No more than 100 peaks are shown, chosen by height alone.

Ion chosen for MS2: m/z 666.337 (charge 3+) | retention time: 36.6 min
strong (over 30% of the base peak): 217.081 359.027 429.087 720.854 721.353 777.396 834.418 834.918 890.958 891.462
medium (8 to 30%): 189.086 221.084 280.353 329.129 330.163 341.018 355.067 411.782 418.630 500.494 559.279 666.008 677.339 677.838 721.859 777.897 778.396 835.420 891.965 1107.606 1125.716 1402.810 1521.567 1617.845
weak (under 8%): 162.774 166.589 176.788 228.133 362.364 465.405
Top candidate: SELNLSTDETRVSYGIGR 90%
PTMs: none
Molecular formula: C83H137N25O32
Intensity explained: 69%
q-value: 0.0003
Stretches of unproven order: S1-E2, T7-R18
Identified fragments: y13^2 at 720.85 | y15^2 at 834.42 | y15^2 M+1 at 834.92 | y14^2 at 777.40 | y13^2 M+1 at 721.35 | y16^2 at 890.96 | y16^2 M+1 at 891.46 | b2 at 217.08 | y14^2 M+1 at 777.90 | y15^2 M+2 at 835.42 | y16^2 M+2 at 891.97 | a2 at 189.09 | y12^2 at 677.34 | y13^2 M+2 at 721.86 | y14^2 M+2 at 778.40 | b3 at 330.16 | y12^2 M+1 at 677.84 | int. LN at 228.13

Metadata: The protein sample was treated with trypsin for digestion. Peptides were fragmented with HCD and the spectra were recorded on Orbitrap Fusion Lumos.